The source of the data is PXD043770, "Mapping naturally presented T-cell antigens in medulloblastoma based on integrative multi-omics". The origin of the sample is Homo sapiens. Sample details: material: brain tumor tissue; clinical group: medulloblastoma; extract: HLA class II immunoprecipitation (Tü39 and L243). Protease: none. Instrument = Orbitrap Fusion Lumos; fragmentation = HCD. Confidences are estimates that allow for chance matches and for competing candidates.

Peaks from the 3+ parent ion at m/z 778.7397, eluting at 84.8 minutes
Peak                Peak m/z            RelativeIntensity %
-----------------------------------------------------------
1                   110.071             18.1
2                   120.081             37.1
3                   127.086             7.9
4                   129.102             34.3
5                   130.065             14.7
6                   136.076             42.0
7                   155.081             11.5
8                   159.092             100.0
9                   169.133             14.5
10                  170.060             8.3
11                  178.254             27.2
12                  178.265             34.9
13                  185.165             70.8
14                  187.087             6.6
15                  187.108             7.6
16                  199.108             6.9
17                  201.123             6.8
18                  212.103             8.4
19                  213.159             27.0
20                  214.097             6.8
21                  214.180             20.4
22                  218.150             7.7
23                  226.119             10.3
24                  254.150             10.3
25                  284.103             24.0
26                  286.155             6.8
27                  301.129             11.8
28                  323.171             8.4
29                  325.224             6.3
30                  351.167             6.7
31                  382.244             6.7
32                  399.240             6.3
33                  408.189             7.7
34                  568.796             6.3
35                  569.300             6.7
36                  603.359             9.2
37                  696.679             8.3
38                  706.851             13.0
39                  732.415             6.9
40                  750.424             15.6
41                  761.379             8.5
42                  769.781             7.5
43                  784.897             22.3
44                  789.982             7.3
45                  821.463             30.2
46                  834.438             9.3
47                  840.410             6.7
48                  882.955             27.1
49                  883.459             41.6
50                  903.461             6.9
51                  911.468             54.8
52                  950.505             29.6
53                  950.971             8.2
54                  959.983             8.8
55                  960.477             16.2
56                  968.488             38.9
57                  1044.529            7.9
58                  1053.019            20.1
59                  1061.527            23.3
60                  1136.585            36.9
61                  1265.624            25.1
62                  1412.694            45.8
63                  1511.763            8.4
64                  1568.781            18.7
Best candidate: IVWNGPVGVFEWEAFARGTKA
ID confidence: almost certain, 99%
Modified residues: none; Formula: C111H160N28O28; Theoretical neutral mass: 2333.1957 Da; Precursor mass error: +0.7 ppm; Bonds covered: 14 of 20; Organism: Homo sapiens; Observed mass: 2333.197 Da; Residues the ladder does not order: I1-V2, P6-V7, A16-T19, K20-A21
Assignments: imm. W = 159.092, a2 = 185.165, y17^2 = 911.468, y12 = 1412.694, y16^2 M+1 = 883.459, y18^2 = 968.488, imm. F = 120.081, y10 = 1136.585, y8 = 821.463, y9 = 950.505, y16^2 = 882.955, b2 = 213.159, y11 = 1265.624, y19^2 = 1061.527, y14^2 = 784.897, y19-NH3^2 = 1053.019, y14 = 1568.781, y18-NH3^2 M+1 = 960.477, y7 = 750.424, y12^2 = 706.851, int(WN) = 301.129, int(GP) = 155.081, int(GPV) = 254.150, y6 = 603.359, y18-NH3^2 = 959.983, y13 = 1511.763, int(GP-CO) = 127.086, y2 = 218.150, y7-H2O = 732.415, int(VW) = 286.155, y2-NH3 = 201.123, y10^2 M+1 = 569.300, y10^2 = 568.796, b3 = 399.240